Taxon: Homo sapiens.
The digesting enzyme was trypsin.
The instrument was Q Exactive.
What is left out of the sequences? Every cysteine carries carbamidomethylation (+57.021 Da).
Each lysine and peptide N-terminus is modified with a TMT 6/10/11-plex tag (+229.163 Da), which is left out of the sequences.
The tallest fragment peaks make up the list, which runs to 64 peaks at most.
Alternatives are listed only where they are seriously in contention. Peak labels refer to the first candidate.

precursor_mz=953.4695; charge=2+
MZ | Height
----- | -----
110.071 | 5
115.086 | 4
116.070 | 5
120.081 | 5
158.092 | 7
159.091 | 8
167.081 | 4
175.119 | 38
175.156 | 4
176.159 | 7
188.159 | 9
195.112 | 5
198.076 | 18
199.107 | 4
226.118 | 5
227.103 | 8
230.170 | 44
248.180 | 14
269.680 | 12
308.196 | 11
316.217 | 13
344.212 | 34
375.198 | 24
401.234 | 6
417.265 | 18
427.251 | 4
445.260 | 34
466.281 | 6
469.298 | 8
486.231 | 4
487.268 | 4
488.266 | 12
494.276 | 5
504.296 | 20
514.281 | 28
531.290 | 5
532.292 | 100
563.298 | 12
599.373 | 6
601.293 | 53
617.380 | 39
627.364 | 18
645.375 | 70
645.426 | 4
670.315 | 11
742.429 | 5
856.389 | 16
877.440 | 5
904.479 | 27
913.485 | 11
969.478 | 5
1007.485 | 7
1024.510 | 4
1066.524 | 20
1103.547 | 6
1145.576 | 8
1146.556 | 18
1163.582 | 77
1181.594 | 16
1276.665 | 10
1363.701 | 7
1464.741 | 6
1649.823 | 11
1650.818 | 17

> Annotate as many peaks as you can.
| m/z | ion |
|---|---|
| 175.12 | y1 |
| 375.20 | y3 |
| 601.29 | y5 |
| 344.21 | b1 |
| 445.26 | b2 |
| 532.29 | b3 |
| 645.38 | b4 |
| 742.43 | b5 |
| 158.09 | y1-NH3 |
| 486.23 | y4-H2O |
| 670.32 | y6-H3PO4 |
| 856.39 | y7-H3PO4 |
| 969.48 | y8-H3PO4 |
| 1066.52 | y9-H3PO4 |
| 1163.58 | y10-H3PO4 |
| 1276.67 | y11-H3PO4 |
| 1363.70 | y12-H3PO4 |
| 1464.74 | y13-H3PO4 |
| 427.25 | b2-H2O |
| 514.28 | b3-H2O |
| 627.36 | b4-H2O |
| 316.22 | a1 |
| 417.27 | a2 |
| 504.30 | a3 |
| 617.38 | a4 |
| 904.48 | precursor-H3PO4 2+ |
| 195.11 | internal PP |
| 199.11 | internal PE-CO |
| 227.10 | internal PE |
| 308.20 | internal LPP |
| 494.28 | internal PPLW |
| 159.09 | W immonium |
| 230.17 | cleaved tag |

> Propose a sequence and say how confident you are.
NTSLPPLWS(ph)PEAER
How sure: 0.99